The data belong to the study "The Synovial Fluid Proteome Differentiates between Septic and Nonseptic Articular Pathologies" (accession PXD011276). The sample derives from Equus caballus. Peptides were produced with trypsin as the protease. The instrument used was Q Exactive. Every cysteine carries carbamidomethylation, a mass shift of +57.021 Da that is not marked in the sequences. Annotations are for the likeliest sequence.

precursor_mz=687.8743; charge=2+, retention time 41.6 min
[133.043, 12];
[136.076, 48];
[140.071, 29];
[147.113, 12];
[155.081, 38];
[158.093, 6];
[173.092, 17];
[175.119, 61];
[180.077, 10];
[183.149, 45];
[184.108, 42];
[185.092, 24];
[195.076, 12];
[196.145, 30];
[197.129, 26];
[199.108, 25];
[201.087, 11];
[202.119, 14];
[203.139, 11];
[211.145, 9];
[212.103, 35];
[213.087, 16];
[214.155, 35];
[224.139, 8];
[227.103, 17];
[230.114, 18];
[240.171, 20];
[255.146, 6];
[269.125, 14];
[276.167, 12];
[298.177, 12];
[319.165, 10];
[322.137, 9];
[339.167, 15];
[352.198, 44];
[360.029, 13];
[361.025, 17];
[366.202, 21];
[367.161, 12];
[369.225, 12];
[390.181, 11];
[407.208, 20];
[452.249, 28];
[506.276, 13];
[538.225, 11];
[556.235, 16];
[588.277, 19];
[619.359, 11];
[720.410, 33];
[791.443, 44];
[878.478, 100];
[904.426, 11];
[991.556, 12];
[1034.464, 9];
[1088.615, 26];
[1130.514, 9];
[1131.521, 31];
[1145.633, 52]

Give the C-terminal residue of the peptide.
It is arginine (R).

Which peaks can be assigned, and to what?
mz,ion
155.081,internal GP
158.093,y1-NH3
173.092,internal AT
175.119,y1
183.149,internal PI-CO
202.119,a2
211.145,internal PI
212.103,b2-H2O
213.087,b2-NH3
230.114,b2
269.125,b3-H2O
276.167,y2
298.177,internal PIS
352.198,y6-NH3 2+
367.161,b4-NH3
390.181,y3-NH3
407.208,y3
506.276,y4
619.359,y5
720.410,y6
791.443,y7
878.478,y8
991.556,y9
1088.615,y10
1145.633,y11

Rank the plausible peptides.
QTGPISATLVMTR (99%)

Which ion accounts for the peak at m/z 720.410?
m/z 720.410 = y6; the last 6 residues (TLVMTR), charge 1+.

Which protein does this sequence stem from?
Fibulin-5 (FBLN5, A0A3Q2HNH8), residues 409 to 421.